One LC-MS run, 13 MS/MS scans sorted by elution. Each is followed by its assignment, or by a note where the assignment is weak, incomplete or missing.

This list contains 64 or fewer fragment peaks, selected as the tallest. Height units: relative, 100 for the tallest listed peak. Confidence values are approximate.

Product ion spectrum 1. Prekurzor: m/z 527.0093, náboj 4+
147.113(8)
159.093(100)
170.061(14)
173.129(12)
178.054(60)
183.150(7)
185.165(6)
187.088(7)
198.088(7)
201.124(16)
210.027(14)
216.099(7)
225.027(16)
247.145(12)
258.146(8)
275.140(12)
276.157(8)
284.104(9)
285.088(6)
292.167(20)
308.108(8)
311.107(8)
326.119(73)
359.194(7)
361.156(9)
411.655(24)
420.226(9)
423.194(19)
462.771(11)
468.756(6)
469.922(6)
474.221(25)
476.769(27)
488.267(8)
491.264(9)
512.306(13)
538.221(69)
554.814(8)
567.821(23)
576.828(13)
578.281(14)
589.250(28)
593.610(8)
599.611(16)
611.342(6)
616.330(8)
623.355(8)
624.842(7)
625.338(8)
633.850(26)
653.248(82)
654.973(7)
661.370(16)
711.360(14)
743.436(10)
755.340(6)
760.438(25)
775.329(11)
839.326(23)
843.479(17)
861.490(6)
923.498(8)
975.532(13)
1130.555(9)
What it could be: {"KYPIEHGIITNWDDM[Oxidation]EK": "99%"}
Peak identities: 147.11 is y1+ | 159.09 is immonium W | 198.09 is int TN-H2O | 216.10 is int TN | 258.15 is y2-H2O+ | 275.14 is b2-NH3+ | 276.16 is y2+ | 292.17 is b2+ | 359.19 is y3-CH4SO+ | 411.66 is y6-NH3++ | 423.19 is y3+ | 474.22 is y4-CH4SO+ | 538.22 is y4+ | 567.82 is b10-H2O++ | 576.83 is b10++ | 589.25 is y5-CH4SO+ | 624.84 is b11-H2O++ | 625.34 is b11-NH3++ | 633.85 is b11++ | 653.25 is y5+ | 775.33 is y6-CH4SO+ | 839.33 is y6+

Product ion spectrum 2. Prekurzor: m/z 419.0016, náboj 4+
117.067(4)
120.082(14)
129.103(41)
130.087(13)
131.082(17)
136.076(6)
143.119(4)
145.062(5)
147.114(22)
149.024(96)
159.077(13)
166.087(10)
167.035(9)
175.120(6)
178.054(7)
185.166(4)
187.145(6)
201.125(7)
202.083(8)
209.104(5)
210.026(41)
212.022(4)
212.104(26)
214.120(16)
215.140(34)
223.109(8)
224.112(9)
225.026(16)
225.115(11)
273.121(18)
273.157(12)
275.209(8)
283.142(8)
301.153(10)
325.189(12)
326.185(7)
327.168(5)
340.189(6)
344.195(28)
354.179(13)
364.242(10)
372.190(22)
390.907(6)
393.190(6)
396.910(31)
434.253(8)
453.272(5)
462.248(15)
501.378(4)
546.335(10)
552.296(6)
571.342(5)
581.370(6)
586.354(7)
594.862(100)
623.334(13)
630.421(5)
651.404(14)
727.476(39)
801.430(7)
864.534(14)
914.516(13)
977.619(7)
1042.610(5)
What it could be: {"ASGGVLPNIHPELLKK": "99%"}
Peak identities: 129.10 is y1-H2O+ | 130.09 is y1-NH3+ | 131.08 is a2+ | 147.11 is y1+ | 159.08 is b2+ | 202.08 is int SGG | 214.12 is int GGV | 273.12 is b4+ | 275.21 is y2+ | 301.15 is int SGGV | 325.19 is int LPN | 340.19 is int PEL | 344.20 is a5+ | 354.18 is b5-H2O+ | 364.24 is y6++ | 372.19 is b5+ | 396.91 is y10+++ | 453.27 is int PELL | 462.25 is int PNIH | 501.38 is y4+ | 546.34 is y9++ | 581.37 is int PELLK | 586.35 is y10-NH3++ | 594.86 is y10++ | 630.42 is y5+ | 651.40 is y11++ | 727.48 is y6+ | 864.53 is y7+ | 977.62 is y8+

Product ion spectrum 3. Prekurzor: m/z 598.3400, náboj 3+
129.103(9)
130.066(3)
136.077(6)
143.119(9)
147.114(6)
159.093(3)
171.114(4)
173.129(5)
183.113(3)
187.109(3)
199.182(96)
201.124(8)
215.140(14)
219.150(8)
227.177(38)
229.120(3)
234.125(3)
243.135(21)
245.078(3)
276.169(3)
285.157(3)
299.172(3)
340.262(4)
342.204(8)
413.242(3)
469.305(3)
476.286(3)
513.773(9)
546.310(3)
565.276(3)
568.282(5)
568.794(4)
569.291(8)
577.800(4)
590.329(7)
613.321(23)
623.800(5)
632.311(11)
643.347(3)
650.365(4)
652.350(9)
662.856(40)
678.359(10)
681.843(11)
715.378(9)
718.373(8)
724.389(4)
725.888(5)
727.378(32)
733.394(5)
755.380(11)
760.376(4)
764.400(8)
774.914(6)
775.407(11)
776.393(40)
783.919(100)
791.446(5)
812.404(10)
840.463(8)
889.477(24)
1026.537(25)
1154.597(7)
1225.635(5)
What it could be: {"LILEVAQHLGENTVRT": "99%"}
Peak identities: 143.12 is int VA-CO | 171.11 is int VA | 173.13 is int TV-CO | 183.11 is int TV-H2O | 199.18 is a2+ | 201.12 is int TV | 215.14 is int LE-CO | 227.18 is b2+ | 229.12 is int EV | 243.14 is int LE | 276.17 is y2+ | 299.17 is int VAQ | 340.26 is b3+ | 342.20 is int LEV | 413.24 is int LEVA | 469.31 is b4+ | 476.29 is y4+ | 513.77 is y9++ | 568.79 is y10-H2O++ | 569.29 is y10-NH3++ | 577.80 is y10++ | 590.33 is y5+ | 613.32 is y11++ | 650.37 is b12-H2O++ | 662.86 is y12++ | 718.37 is y13-H2O++ | 727.38 is y13++ | 774.91 is y14-H2O++ | 775.41 is y14-NH3++ | 776.39 is y7+ | 783.92 is y14++ | 840.46 is y15++ | 889.48 is y8+ | 1026.54 is y9+ | 1154.60 is y10+ | 1225.64 is y11+

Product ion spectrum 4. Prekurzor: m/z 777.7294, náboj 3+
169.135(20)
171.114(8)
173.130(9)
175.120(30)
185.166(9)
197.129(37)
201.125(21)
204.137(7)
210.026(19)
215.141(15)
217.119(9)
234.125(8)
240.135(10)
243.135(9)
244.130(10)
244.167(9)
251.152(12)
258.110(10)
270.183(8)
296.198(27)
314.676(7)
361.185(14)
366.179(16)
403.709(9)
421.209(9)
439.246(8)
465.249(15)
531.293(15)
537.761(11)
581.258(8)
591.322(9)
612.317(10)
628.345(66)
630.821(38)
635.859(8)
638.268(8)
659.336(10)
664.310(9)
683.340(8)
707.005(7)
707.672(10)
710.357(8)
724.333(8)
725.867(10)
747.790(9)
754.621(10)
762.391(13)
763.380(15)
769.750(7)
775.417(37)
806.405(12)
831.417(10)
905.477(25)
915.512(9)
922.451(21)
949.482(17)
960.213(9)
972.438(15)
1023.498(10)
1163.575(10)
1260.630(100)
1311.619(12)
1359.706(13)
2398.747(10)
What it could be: {"KDLYSSIVLSGGSTM[Oxidation]FPGIADR with an M+1 precursor": "90%"}
Peak identities: 175.12 is y1+ | 244.13 is b2+ | 314.68 is y6++ | 361.19 is y3+ | 531.29 is y5+ | 628.35 is y6+ | 762.39 is y15++ | 775.42 is y7+ | 922.45 is y8+ | 1023.50 is y9+ | 1311.62 is y13+

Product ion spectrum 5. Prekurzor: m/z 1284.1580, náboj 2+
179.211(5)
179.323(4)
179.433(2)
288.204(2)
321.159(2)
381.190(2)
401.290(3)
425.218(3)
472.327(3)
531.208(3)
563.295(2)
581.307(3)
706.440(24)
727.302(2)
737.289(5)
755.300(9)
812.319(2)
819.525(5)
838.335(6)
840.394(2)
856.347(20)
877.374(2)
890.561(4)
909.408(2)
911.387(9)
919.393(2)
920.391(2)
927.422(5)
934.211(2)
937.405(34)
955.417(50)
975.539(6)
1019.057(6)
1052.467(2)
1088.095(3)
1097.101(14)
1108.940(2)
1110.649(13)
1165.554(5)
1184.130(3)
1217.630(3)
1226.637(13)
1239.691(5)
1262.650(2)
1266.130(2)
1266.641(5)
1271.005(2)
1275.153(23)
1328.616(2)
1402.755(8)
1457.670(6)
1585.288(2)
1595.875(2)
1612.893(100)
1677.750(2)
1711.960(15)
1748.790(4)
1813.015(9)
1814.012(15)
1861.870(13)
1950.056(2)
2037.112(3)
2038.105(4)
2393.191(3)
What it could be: {"DSGDGVSHTVPIYEGYALPHAILR": "99%"}
Peak identities: 288.20 is y2+ | 381.19 is int GVSH | 401.29 is y3+ | 425.22 is int VSHT | 472.33 is y4+ | 531.21 is b6+ | 706.44 is y6+ | 727.30 is a8+ | 737.29 is b8-H2O+ | 755.30 is b8+ | 819.53 is y7+ | 838.34 is b9-H2O+ | 856.35 is b9+ | 890.56 is y8+ | 927.42 is a10+ | 937.41 is b10-H2O+ | 955.42 is b10+ | 975.54 is y17++ | 1019.06 is y18++ | 1052.47 is b11+ | 1088.10 is y20-H2O++ | 1097.10 is y20++ | 1110.65 is y10+ | 1165.55 is b12+ | 1217.63 is y23-H2O++ | 1226.64 is y23++ | 1239.69 is y11+ | 1275.15 is parent-H2O++ | 1328.62 is b13+ | 1402.76 is y12+ | 1457.67 is b14+ | 1595.88 is y14-NH3+ | 1612.89 is y14+ | 1677.75 is b16+ | 1711.96 is y15+ | 1748.79 is b17+ | 1813.02 is y16+ | 1814.01 is y16+ 13C | 1861.87 is b18+ | 1950.06 is y17+ | 2037.11 is y18+ | 2038.11 is y18+ 13C | 2393.19 is b23+

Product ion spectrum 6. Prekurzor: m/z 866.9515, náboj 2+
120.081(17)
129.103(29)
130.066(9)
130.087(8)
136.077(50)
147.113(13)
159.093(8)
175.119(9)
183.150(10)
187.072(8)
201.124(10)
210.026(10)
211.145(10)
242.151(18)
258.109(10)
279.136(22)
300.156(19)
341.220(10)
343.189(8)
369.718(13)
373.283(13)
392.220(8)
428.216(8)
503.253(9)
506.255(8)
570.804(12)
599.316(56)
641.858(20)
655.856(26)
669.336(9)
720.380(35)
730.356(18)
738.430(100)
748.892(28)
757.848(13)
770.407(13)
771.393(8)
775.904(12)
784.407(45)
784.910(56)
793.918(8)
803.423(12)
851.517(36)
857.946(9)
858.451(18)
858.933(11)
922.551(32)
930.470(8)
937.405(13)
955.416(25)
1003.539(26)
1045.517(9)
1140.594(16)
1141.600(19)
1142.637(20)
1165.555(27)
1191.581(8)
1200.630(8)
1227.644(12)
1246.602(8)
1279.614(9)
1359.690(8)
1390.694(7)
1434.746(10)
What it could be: {"WRYPSLSIHGIEGAF": "95%"}
Peak identities: 120.08 is immonium F | 136.08 is immonium Y | 159.09 is immonium W | 258.11 is int EGA | 300.16 is int GIE | 343.19 is b2+ | 506.26 is b3+ | 570.80 is b9++ | 599.32 is b10++ | 655.86 is b11++ | 720.38 is b12++ | 730.36 is y7+ | 748.89 is b13++ | 775.90 is b14-NH3++ | 784.41 is b14++ | 784.91 is b14++ 13C | 803.42 is b6+ | 857.95 is parent-H2O++ | 858.45 is parent-H2O++ 13C | 930.47 is y9+ | 1003.54 is b8+ | 1140.59 is b9+ | 1141.60 is b9+ 13C | 1227.64 is y12+ | 1390.69 is y13+

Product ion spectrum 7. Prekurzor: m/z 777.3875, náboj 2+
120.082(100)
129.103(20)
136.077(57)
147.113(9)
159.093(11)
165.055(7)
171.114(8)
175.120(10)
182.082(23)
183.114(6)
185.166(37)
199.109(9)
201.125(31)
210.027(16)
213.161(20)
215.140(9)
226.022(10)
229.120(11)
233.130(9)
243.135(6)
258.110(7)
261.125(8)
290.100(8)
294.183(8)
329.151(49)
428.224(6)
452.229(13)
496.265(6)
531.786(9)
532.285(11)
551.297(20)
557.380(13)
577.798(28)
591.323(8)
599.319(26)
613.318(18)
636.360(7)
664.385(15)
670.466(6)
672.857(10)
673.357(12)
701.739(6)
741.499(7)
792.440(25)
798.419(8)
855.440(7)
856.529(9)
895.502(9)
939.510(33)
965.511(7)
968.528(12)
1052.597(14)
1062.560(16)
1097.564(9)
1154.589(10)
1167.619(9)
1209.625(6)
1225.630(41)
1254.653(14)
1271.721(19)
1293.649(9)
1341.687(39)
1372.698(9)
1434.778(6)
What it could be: {"YPSLSIHGIEGAFY": "99%"}
Peak identities: 120.08 is immonium F | 136.08 is immonium Y | 182.08 is y1+ | 233.13 is a2+ | 258.11 is int EGA | 261.13 is b2+ | 329.15 is y2+ | 428.22 is b8++ | 577.80 is b11++ | 613.32 is b12++ | 798.42 is b7+ | 855.44 is b8+ | 968.53 is b9+ | 1097.56 is b10+ | 1154.59 is b11+ | 1225.63 is b12+ | 1293.65 is y12+ | 1372.70 is b13+

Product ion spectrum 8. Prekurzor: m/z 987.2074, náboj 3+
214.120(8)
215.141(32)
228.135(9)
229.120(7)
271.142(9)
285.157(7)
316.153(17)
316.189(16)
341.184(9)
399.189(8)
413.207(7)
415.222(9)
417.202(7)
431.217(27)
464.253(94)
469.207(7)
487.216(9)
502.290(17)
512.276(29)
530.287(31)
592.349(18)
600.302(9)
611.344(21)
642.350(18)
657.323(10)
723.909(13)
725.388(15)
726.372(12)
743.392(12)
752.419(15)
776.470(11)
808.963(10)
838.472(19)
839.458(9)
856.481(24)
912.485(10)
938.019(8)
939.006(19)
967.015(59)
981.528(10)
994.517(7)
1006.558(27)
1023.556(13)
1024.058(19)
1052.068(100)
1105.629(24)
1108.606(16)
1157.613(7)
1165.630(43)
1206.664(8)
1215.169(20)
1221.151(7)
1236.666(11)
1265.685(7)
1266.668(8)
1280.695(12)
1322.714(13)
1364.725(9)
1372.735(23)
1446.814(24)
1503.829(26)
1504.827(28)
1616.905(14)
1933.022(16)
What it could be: {"VITDVVNIGIGGSDLGPLMVTEALKPYGK with an M+3 precursor": "85%"}
Peak identities: 214.12 is int VN | 215.14 is int IT | 228.14 is int NI | 229.12 is int DL | 285.16 is int NIG | 316.15 is int TDV | 415.22 is int TDVV | 464.25 is y4+ | 592.35 is y5+ | 723.91 is y13++ | 752.42 is y14++ | 776.47 is y7+ | 808.96 is y15++ | 967.02 is y19++ | 1006.56 is y9+ | 1023.56 is y20++ | 1024.06 is y20++ 13C | 1052.07 is y21++ | 1105.63 is y10+ | 1108.61 is y22++ | 1165.63 is y23++ | 1215.17 is y24++ | 1236.67 is y11+ | 1322.71 is b14-H2O+ | 1372.74 is y27++ | 1446.81 is y13+ | 1503.83 is y14+ | 1504.83 is y14+ 13C | 1616.91 is y15+ | 1933.02 is y19+

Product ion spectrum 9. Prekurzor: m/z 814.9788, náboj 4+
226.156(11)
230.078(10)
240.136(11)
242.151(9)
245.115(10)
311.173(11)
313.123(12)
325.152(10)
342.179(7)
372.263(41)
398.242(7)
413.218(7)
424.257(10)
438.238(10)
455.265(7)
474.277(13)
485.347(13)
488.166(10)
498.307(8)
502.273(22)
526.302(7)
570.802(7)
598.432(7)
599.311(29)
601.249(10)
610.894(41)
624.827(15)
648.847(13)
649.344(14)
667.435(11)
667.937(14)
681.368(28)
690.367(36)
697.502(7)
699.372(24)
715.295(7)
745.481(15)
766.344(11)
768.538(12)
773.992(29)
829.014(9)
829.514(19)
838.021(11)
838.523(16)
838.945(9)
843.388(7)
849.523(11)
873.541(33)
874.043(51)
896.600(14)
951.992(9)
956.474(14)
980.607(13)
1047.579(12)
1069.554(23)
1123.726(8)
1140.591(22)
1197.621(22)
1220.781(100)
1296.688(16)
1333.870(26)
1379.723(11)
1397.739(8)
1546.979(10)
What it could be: {"NDEELNKLLAGVTIAQGGVLPNIQAVLLPKK with an M+1 precursor": "99%"}
Peak identities: 226.16 is int PK | 230.08 is b2+ | 242.15 is int IQ | 342.18 is int QGGV | 372.26 is y3+ | 424.26 is int VLPN | 485.35 is y4+ | 488.17 is b4+ | 570.80 is b10++ | 598.43 is y5+ | 599.31 is b11++ | 601.25 is b5+ | 610.89 is y11++ | 648.85 is b12++ | 649.34 is b12++ 13C | 667.44 is y12++ | 667.94 is y12++ 13C | 690.37 is b13-H2O++ | 697.50 is y6+ | 699.37 is b13++ | 715.30 is b6+ | 745.48 is y14++ | 768.54 is y7+ | 773.99 is y15++ | 829.51 is y16-NH3++ | 838.02 is y16++ | 838.52 is y16++ 13C | 843.39 is b7+ | 873.54 is y17++ | 874.04 is y17++ 13C | 896.60 is y8+ | 956.47 is b8+ | 980.61 is y19++ | 1069.55 is b9+ | 1123.73 is y10+ | 1140.59 is b10+ | 1197.62 is b11+ | 1220.78 is y11+ | 1296.69 is b12+ | 1333.87 is y12+ | 1379.72 is b13-H2O+ | 1397.74 is b13+ | 1546.98 is y15+

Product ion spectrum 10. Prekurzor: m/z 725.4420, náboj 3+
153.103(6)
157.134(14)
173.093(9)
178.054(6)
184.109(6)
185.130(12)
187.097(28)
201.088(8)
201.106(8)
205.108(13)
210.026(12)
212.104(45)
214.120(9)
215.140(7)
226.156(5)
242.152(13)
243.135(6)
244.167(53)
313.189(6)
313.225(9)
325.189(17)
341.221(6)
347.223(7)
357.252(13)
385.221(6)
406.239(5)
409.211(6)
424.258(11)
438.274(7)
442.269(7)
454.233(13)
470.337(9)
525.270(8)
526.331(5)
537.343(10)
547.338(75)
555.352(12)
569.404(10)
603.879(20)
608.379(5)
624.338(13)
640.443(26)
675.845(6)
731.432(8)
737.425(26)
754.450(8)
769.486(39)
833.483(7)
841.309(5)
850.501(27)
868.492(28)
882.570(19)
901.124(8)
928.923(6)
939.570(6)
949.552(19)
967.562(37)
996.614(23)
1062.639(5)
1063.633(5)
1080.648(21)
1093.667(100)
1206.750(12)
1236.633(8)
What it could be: no peptide assigned

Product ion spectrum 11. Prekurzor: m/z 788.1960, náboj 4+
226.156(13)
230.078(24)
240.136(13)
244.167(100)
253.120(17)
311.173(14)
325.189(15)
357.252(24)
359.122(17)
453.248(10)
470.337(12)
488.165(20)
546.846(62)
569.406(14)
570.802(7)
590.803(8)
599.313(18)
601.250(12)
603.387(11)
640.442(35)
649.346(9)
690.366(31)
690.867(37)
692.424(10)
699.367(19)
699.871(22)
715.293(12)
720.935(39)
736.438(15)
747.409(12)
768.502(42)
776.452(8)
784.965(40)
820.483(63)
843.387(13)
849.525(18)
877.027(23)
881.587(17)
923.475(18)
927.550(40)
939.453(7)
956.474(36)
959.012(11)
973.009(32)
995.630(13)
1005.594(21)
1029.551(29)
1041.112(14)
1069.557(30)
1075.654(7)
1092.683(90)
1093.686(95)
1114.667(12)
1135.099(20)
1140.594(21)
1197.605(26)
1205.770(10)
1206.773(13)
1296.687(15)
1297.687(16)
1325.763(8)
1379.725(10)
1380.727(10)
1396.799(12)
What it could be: not identified

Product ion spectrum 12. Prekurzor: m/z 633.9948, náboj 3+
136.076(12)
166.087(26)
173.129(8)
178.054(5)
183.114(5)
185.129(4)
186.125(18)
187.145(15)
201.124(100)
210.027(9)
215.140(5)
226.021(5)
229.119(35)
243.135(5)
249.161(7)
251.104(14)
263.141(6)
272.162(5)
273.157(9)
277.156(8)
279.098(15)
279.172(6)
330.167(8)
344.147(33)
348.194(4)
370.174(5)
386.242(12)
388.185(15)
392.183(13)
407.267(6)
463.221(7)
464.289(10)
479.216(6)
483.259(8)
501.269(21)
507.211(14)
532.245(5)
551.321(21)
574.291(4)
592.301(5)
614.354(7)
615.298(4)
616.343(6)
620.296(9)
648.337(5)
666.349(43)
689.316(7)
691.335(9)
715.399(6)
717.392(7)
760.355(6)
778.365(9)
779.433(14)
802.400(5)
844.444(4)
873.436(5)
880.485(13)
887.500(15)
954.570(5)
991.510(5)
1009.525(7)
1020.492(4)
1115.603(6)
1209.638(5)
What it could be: {"DLDYLASLETLDSGKLF": "99%"}
Peak identities: 136.08 is immonium Y | 166.09 is y1+ | 185.13 is int LA | 186.13 is int GK | 187.15 is int TL-CO | 201.12 is a2+ | 215.14 is int TL | 229.12 is b2+ | 243.14 is int LE | 249.16 is int YL-CO | 251.10 is int DY-CO | 272.16 is int LAS | 273.16 is int SGK | 277.16 is int YL | 279.10 is int DY | 279.17 is y2+ | 330.17 is int SLE | 344.15 is b3+ | 348.19 is int YLA | 386.24 is int SGKL | 388.19 is int DSGK | 392.18 is int LDY | 407.27 is y3+ | 463.22 is int DYLA | 464.29 is y4+ | 479.22 is a4+ | 507.21 is b4+ | 551.32 is y5+ | 592.30 is a5+ | 620.30 is b5+ | 648.34 is y6-H2O+ | 666.35 is y6+ | 691.34 is b6+ | 760.36 is b7-H2O+ | 778.37 is b7+ | 779.43 is y7+ | 802.40 is b15-H2O++ | 873.44 is b8-H2O+ | 880.49 is y8+ | 991.51 is y9-H2O+ | 1009.53 is y9+ | 1020.49 is b9+ | 1209.64 is y11+

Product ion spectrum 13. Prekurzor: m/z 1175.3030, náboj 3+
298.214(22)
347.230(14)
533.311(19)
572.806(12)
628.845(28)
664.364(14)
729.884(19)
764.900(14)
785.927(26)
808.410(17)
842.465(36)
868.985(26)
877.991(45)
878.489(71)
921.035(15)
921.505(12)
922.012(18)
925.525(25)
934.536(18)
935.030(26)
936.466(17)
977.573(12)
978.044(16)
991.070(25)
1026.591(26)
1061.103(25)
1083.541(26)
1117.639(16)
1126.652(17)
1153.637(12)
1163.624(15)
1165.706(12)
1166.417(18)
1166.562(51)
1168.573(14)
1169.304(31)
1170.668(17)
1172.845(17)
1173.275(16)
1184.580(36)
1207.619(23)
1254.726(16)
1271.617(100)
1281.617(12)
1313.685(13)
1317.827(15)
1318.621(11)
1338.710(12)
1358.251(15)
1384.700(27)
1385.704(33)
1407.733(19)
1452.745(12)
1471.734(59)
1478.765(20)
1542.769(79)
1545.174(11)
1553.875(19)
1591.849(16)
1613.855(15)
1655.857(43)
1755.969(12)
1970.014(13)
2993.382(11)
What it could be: {"IIAPPERKYSVWIGGSILASLSTFQQM[Oxidation]WISK with an M+1 precursor": "99%"}
Peak identities: 298.21 is b3+ | 347.23 is y3+ | 533.31 is y4+ | 808.41 is y6+ | 868.99 is b16-H2O++ | 877.99 is b16++ | 878.49 is b16++ 13C | 925.53 is b17-H2O++ | 934.54 is b17++ | 935.03 is b17++ 13C | 936.47 is y7+ | 991.07 is b18++ | 1026.59 is b19++ | 1061.10 is b20-H2O++ | 1083.54 is y8+ | 1117.64 is b21-H2O++ | 1126.65 is b21++ | 1153.64 is parent-CH4SO+++ | 1166.56 is y9-H2O+ | 1169.30 is parent-NH3+++ | 1184.58 is y9+ | 1207.62 is y10-CH4SO+ | 1254.73 is b11+ | 1271.62 is y10+ | 1358.25 is b25++ | 1384.70 is y11+ | 1385.70 is y11+ 13C | 1407.73 is y12-CH4SO+ | 1471.73 is y12+ | 1478.77 is y13-CH4SO+ | 1542.77 is y13+ | 1591.85 is y14-CH4SO+ | 1655.86 is y14+ | 1970.01 is y18+

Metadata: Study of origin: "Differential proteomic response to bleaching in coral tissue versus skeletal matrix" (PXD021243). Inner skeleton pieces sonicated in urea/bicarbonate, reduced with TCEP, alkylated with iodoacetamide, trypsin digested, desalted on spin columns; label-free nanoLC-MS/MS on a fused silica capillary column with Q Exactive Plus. Sample conditions: organism: Montipora capitata; material: skeletal matrix; treatment: non-bleached. Proteins were subjected to digestion with trypsin. How were the ions fragmented? By HCD.